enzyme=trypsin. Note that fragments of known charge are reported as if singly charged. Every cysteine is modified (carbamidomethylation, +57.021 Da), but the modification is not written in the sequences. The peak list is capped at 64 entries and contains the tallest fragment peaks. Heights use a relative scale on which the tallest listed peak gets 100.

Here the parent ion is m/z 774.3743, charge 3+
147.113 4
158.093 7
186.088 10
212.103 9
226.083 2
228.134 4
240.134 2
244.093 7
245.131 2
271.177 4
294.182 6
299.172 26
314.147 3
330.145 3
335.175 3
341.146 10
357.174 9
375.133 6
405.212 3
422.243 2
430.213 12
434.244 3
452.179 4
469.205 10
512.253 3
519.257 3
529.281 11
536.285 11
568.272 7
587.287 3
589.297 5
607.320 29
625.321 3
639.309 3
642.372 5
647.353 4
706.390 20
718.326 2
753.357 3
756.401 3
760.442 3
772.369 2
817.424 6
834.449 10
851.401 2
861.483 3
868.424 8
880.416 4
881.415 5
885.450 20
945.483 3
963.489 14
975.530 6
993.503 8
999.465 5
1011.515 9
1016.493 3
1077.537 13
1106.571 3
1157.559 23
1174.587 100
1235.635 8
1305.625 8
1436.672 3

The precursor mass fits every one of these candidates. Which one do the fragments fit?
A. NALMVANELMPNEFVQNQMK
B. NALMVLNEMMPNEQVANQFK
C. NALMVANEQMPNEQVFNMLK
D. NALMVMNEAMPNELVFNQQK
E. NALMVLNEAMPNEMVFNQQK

Answer: B (NALMVLNEMMPNEQVANQFK).

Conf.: secure, 99%
Labelled peaks:
147.113 → y1
158.093 → a2
186.088 → b2
212.103 → internal PN
226.083 → internal NE-H2O
228.134 → internal LN
244.093 → internal NE
245.131 → internal LM
271.177 → a3
294.182 → y2
299.172 → b3
314.147 → internal ANQ
341.146 → internal PNE
375.133 → internal NEM
405.212 → y3-NH3
422.243 → y3
430.213 → b4
469.205 → internal PNEQ
512.253 → b5-NH3
519.257 → y4-NH3
529.281 → b5
536.285 → y4
568.272 → internal PNEQV
607.320 → y5
639.309 → internal PNEQVA
642.372 → b6
706.390 → y6
756.401 → b7
817.424 → y7-NH3
834.449 → y7
868.424 → b8-NH3
885.450 → b8
945.483 → y8-H2O
963.489 → y8
999.465 → b9-NH3
1016.493 → b9
1077.537 → y9
1157.559 → y10-NH3
1174.587 → y10
1305.625 → y11
1436.672 → y12